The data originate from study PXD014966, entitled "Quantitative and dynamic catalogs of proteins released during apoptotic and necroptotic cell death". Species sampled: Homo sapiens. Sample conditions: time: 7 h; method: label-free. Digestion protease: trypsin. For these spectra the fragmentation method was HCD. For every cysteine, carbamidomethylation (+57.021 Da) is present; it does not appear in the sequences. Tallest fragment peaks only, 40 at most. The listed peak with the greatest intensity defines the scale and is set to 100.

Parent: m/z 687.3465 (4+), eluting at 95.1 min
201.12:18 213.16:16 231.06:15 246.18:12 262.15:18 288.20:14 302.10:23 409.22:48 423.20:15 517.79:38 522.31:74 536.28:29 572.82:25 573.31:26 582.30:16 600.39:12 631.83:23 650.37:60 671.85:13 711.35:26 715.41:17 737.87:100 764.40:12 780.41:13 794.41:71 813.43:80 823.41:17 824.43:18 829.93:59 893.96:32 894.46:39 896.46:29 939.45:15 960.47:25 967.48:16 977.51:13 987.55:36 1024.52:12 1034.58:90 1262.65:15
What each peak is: 262.15 y2+ +SR, 409.22 y3+ +F, 522.31 y4+ +L, 650.37 y5+ +Q, 813.43 y6+ +Y, 960.47 y7+ +M[Oxidation], 423.20 b4+, 536.28 b5+ +L, 764.40 b7+ +LD, 582.30 b10++ +ENR, 1262.65 b11+ +V, 631.83 b11++, 737.87 b13++ +PD, 794.41 b14++ +L, 829.93 b15++ +A, 893.96 b16++ +Q, 967.48 b17++ +M[Oxidation], 896.46 y7-CH4SO+, 1024.52 y8-CH4SO+, 671.85 b12-NH3++, 894.46 b16++ 13C
Interpretation: GLDHLLDENRVPDLAQM[Oxidation]YQLFSR (prob. 0.99)
Chemical formula: C120H188N34O38S | Mass error: +0.9 ppm | Intensity explained: 64% | Source protein: Cullin-4A (CUL4A, Q13619) | Protein positions: 306-328 | Measured neutral mass: 2745.357 Da